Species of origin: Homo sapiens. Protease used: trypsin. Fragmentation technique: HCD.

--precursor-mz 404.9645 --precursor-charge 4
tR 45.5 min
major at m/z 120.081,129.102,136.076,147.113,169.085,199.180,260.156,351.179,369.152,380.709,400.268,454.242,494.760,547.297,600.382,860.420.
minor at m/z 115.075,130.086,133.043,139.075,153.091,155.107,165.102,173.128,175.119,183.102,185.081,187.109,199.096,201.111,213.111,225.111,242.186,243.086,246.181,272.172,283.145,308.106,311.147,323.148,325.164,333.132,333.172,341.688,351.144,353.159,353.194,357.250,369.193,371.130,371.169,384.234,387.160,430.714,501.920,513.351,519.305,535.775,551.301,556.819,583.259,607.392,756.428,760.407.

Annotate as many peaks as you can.
120.08 [immonium F], 129.10 [y(1)-H2O], 130.09 [y(1)-NH3], 133.04 [immonium C(cam)], 136.08 [immonium Y], 147.11 [y(1)], 380.71 [y(6)²⁺], 384.23 [b(3)], 400.27 [y(3)], 454.24 [y(7)²⁺], 501.92 [y(11)³⁺], 513.35 [y(4)], 519.31 [a(4)], 535.78 [y(8)²⁺], 547.30 [b(4)], 600.38 [y(5)], 760.41 [y(6)]

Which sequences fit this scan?
IRNYYFC[+57.0215]SLPRK (confidence 99%)

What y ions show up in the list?
y1, y3, y4, y5, y6, y7, y8 and y11.

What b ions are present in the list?
b3 and b4.

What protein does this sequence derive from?
Serine protease FAM111B (FAM111B, Q6SJ93), residues 345 to 356.